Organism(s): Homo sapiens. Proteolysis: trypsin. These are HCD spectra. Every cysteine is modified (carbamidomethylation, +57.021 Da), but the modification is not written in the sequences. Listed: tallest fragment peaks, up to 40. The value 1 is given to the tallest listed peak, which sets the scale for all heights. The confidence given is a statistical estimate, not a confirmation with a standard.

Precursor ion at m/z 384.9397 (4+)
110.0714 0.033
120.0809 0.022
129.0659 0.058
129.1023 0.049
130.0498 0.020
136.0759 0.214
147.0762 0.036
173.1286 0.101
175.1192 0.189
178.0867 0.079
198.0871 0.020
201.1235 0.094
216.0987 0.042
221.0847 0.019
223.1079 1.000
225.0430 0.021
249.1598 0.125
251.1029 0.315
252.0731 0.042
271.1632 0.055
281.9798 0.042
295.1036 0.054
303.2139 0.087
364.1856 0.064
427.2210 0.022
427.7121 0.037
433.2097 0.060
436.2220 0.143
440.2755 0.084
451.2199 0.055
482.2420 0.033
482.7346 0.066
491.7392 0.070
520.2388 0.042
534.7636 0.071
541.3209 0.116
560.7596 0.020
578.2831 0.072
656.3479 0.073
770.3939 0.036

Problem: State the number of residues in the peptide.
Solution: Length: 13 residues.

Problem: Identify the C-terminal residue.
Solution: Arginine (R)

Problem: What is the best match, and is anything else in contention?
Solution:
#1 SYISSQTNDTHKR | very strong

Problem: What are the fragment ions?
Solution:
H immonium 110.0714
Y immonium 136.0759
int. IS-CO 173.1286
y1 175.1192
int. SQ-H2O 198.0871
int. IS 201.1235
int. SQ 216.0987
a2 223.1079
b2 251.1029
y4++ 271.1632
y2 303.2139
b3 364.1856
y7-H2O++ 427.2210
y7-NH3++ 427.7121
b4-H2O 433.2097
y7++ 436.2220
y3 440.2755
b4 451.2199
y8-NH3++ 491.7392
b5-H2O 520.2388
y9-H2O++ 534.7636
y4 541.3209
y10-H2O++ 578.2831
y5 656.3479
y6 770.3939